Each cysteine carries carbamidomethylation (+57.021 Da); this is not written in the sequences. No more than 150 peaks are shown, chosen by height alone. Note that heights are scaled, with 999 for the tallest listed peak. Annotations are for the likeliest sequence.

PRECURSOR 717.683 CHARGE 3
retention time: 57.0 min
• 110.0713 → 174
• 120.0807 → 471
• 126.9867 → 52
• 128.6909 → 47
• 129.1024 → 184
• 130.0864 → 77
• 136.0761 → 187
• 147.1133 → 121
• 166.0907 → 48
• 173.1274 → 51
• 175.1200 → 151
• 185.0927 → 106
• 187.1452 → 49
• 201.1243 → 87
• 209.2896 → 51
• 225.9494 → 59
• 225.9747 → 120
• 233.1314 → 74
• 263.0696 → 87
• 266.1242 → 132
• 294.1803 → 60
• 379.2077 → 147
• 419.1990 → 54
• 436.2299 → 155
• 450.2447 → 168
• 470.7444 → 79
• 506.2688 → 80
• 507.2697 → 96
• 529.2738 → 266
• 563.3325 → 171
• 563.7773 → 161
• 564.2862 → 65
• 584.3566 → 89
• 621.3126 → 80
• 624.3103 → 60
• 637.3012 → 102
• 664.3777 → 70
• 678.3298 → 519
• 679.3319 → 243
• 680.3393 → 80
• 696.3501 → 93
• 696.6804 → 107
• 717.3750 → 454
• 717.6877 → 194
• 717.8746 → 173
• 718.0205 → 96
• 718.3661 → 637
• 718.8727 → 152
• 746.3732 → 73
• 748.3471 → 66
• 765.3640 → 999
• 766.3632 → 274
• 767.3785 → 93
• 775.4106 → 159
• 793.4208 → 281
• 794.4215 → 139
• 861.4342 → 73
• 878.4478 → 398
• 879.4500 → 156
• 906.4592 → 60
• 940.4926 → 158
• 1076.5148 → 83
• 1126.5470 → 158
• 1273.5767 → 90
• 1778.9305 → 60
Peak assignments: 175.1200 (y1 +R), 436.2299 (y4 +GGF), 507.2697 (y5 +A), 621.3126 (y6 +N), 678.3298 (y7 +G), 765.3640 (y8 +S), 878.4478 (y9 +L), 266.1242 (b3 +AGH), 379.2077 (b4 +L), 450.2447 (b5 +A), 563.3325 (b6 +I), 664.3777 (b7 +T), 793.4208 (b8 +E), 940.4926 (b9 +F), 470.7444 (b9^2), 506.2688 (b10^2 +A), 1126.5470 (b11 +D), 563.7773 (b11^2), 1273.5767 (b12 +M[Oxidation]), 637.3012 (b12^2), 419.1990 (y4-NH3), 748.3471 (y8-NH3), 861.4342 (y9-NH3), 1076.5148 (y11-CH4SO), 775.4106 (b8-H2O), 696.3501 (p-CH4SO^3), 173.1274 (int LS-CO), 201.1243 (int LS), 263.0696 (int DM[Oxidation]), 110.0713 (H immonium), 120.0807 (F immonium), 679.3319 (y7 M+1), 680.3393 (y7 M+2), 696.6804 (p-CH4SO^3 M+1), 766.3632 (y8 M+1), 794.4215 (b8 M+1), 879.4500 (y9 M+1)
Peptide call: AGHLAITEFADM[Oxidation]LSGNAGGFR
Conf.: confident
Mods: oxidation on M12; Elemental formula: C93H143N27O30S; Bonds covered: 16 of 20; Order not fixed by the main ion series: A1-H3, G18-F20

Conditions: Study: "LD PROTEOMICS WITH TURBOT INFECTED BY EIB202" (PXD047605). This one is from Scophthalmus maximus. Sample conditions: material: liver lipid droplets; time: 48 hours post-injection; treatment: PBS injection (control). Proteolysis was carried out with trypsin. The measurements used Q Exactive HF as the mass spectrometer and HCD for fragmentation.